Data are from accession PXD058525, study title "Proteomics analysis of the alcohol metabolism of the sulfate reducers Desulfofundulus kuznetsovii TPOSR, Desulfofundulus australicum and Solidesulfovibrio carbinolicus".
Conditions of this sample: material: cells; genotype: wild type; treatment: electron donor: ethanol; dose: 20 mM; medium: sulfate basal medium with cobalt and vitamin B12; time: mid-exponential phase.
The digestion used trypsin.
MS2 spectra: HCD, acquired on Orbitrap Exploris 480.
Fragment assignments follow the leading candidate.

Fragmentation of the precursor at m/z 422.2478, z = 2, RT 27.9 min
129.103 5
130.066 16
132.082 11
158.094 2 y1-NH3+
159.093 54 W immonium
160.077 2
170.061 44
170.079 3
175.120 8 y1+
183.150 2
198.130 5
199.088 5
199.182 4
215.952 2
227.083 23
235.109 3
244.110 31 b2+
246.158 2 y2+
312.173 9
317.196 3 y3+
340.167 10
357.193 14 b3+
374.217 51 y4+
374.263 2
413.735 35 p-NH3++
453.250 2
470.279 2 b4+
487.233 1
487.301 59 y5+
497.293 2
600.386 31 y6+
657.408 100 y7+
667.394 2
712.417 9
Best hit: WGLLGAAR
Probability: 99%
Lower-ranked matches: none
Modifications: none | Calculated monoisotopic mass: 842.4763 Da | Matched intensity: 71% | Bonds covered: 7 of 7 | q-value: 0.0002 | Source protein: NADH-quinone oxidoreductase subunit H (nuoH, A0A4V0YQZ7) | Location: 142-149 | Neutral mass: 842.481 Da